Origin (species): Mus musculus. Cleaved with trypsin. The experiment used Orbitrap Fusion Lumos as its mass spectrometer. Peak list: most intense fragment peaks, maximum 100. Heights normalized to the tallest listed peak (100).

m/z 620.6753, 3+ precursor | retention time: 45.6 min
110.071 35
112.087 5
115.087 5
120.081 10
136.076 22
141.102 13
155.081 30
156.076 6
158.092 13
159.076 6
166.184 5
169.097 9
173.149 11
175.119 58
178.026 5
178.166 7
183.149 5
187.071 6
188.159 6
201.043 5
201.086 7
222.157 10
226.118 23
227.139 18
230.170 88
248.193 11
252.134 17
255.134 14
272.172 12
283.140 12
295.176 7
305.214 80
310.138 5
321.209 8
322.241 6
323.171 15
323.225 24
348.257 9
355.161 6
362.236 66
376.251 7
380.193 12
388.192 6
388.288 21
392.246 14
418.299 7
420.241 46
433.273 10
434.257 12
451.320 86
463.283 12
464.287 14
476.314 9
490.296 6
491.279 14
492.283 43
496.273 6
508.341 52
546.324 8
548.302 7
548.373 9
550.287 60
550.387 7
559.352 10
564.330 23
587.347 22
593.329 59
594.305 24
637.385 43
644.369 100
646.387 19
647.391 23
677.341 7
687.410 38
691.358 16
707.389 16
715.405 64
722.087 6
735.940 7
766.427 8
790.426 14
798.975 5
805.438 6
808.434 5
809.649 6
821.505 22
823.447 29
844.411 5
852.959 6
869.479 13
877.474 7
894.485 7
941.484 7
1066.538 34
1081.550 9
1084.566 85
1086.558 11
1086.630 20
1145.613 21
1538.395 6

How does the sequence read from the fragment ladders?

The precursor's neutral mass is 1859.004 Da, given m/z 620.6753 and charge 3+.

Stepping through the y ions from the C-terminus, beginning from water plus a proton (19.018):
y1 451.320: +432.302 = K(+304.21)
y2 508.341: +57.021 = G
y3 637.385: +129.044 = E
y4 766.427: +129.042 = E
y5 823.447: +57.020 = G
y6 894.485: +71.038 = A
y? 1145.613: +251.128 = a gap, not read here
What is left from the last y ion to MH+: 714.40 = a gap, not read here

Take a proton (1.007) as the start and read the b series from the N-terminus:
b1 362.236: +361.229 = G with the terminal +304.21
b3 587.347: +225.111 = a gap (could be P + Q, in either order)
b4 644.369: +57.022 = G
b5 715.405: +71.036 = A
b7 869.479: +154.074 = a gap (could be G + P, in either order)

Between the cleavages of b 869.479 and y 894.485, by the precursor mass: 97.05 = P

The steps fix (tmtpro)-G(225.111 Da)GA(154.074 Da)PAGEEGK(tmtpro), where a mass stands for residues that they leave open.

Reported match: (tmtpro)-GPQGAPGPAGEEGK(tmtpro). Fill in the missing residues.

Gap 225.111 -> PQ (225.111)
Gap 154.074 -> PG (154.074)
Peptide mass: 1859.003 Da (calculated).

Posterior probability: 99%
What each peak is: int(GAP) (226.118), int(PGP) (252.134), int(PQG) (283.140), tag ion (305.214), int(APGP) (323.171), int(PAGE) (355.161), b1 (362.236), int(PGPAG) (380.193), y1 (451.320), y7(2+) (496.273), y2 (508.341), a3 (559.352), b3 (587.347), y3 (637.385), b4 (644.369), a5 (687.410), b5 (715.405), y4 (766.427), y5-18 (805.438), y5 (823.447), b7 (869.479), y6 (894.485), y9 (1145.613)